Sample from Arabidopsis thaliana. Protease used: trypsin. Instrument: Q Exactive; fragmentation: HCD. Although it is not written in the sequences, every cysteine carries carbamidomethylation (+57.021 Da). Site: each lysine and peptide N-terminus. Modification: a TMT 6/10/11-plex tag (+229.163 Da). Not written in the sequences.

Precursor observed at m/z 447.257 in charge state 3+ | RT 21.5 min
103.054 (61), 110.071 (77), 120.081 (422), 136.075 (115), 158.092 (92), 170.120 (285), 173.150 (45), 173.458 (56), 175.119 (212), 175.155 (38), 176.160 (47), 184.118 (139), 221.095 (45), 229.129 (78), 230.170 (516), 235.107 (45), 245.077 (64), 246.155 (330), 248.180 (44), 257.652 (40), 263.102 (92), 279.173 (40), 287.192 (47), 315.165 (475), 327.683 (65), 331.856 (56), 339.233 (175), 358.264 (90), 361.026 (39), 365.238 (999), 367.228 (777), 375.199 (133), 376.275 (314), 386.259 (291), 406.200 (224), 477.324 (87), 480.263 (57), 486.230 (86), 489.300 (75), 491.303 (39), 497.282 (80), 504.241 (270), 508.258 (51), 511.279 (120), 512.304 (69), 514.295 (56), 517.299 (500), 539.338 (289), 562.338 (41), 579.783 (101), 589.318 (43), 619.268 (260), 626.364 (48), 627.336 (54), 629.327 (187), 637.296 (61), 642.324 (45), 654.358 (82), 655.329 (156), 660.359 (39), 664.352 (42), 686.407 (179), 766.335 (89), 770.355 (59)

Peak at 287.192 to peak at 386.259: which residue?
The separation is 99.067, consistent with valine (V) at residue mass 99.068.

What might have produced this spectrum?
GVMHFYK (99%)

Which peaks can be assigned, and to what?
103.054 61 unassigned
110.071 77 imm. H
120.081 422 imm. F
136.075 115 imm. Y
158.092 92 unassigned
170.120 285 unassigned
173.150 45 unassigned
173.458 56 unassigned
175.119 212 unassigned
175.155 38 unassigned
176.160 47 unassigned
184.118 139 unassigned
221.095 45 unassigned
229.129 78 unassigned
230.170 516 tag ion
235.107 45 unassigned
245.077 64 unassigned
246.155 330 unassigned
248.180 44 unassigned
257.652 40 unassigned
263.102 92 unassigned
279.173 40 unassigned
287.192 47 b1
315.165 475 unassigned
327.683 65 b4++
331.856 56 unassigned
339.233 175 unassigned
358.264 90 a2
361.026 39 unassigned
365.238 999 unassigned
367.228 777 unassigned
375.199 133 unassigned
376.275 314 y1
386.259 291 b2
406.200 224 unassigned
477.324 87 unassigned
480.263 57 unassigned
486.230 86 unassigned
489.300 75 a3
491.303 39 unassigned
497.282 80 unassigned
504.241 270 unassigned
508.258 51 unassigned
511.279 120 unassigned
512.304 69 unassigned
514.295 56 unassigned
517.299 500 b3
539.338 289 y2
562.338 41 unassigned
579.783 101 unassigned
589.318 43 unassigned
619.268 260 unassigned
626.364 48 a4
627.336 54 unassigned
629.327 187 unassigned
637.296 61 unassigned
642.324 45 unassigned
654.358 82 b4
655.329 156 unassigned
660.359 39 unassigned
664.352 42 unassigned
686.407 179 y3
766.335 89 unassigned
770.355 59 unassigned

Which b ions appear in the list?
b1, b2, b3 and b4.

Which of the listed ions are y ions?
y1, y2 and y3.